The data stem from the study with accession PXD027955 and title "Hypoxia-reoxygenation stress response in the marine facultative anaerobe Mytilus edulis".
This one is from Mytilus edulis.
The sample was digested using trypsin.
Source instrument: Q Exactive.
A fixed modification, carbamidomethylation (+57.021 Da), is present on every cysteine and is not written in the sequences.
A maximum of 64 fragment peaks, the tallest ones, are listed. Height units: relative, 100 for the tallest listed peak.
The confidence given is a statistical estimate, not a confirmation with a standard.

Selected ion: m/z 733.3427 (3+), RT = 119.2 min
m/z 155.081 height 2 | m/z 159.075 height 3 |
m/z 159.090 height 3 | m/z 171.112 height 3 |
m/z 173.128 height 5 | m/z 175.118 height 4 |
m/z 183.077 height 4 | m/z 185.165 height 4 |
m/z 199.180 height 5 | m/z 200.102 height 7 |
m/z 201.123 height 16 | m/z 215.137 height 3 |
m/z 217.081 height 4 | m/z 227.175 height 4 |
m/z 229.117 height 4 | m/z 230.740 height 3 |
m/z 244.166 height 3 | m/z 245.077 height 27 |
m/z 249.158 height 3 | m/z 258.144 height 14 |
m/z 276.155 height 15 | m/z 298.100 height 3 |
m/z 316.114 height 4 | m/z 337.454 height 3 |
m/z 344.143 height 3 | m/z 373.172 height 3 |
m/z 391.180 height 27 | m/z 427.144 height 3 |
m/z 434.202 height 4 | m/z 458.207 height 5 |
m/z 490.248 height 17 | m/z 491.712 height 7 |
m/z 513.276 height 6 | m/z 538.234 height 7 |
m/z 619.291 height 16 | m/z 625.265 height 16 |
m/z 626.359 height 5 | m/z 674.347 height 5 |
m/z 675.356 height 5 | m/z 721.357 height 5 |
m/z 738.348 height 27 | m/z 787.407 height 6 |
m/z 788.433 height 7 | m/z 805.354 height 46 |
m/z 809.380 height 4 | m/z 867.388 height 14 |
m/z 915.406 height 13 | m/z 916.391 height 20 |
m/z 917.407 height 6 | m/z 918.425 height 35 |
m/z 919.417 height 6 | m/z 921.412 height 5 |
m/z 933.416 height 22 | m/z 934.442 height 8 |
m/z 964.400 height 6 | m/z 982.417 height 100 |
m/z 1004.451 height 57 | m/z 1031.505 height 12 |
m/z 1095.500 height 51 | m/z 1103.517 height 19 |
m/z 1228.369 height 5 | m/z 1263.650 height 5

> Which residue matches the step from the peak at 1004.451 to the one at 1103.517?
Difference 99.066, in line with valine (V) (residue mass 99.068).

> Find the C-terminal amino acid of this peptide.
Lysine (K)

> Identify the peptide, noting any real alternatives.
KM[Oxidation]FDSIEDIVAQADEVDEK 0.99

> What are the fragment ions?
m/z 276.155: y2
m/z 391.180: y3
m/z 490.248: y4
m/z 619.291: y5
m/z 805.354: y7
m/z 933.416: y8
m/z 1004.451: y9
m/z 1103.517: y10
m/z 538.234: b4
m/z 625.265: b5
m/z 738.348: b6
m/z 867.388: b7
m/z 434.202: b7²⁺
m/z 982.417: b8
m/z 491.712: b8²⁺
m/z 1095.500: b9
m/z 258.144: y2-H2O
m/z 373.172: y3-H2O
m/z 915.406: y8-H2O
m/z 916.391: y8-NH3
m/z 458.207: y8-H2O²⁺
m/z 674.347: b6-CH4SO
m/z 918.425: b8-CH4SO
m/z 964.400: b8-H2O
m/z 1031.505: b9-CH4SO
m/z 171.112: int VA
m/z 173.128: int SI-CO
m/z 200.102: int AQ
m/z 201.123: int SI
m/z 217.081: int ED-CO
m/z 229.117: int DI
m/z 245.077: int ED
m/z 298.100: int ADE-H2O
m/z 316.114: int ADE
m/z 344.143: int DEV

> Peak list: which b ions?
b4, b5, b6, b7, b8 and b9.

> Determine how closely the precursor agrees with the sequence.
Computed m/z 733.3438, giving -1.5 ppm error.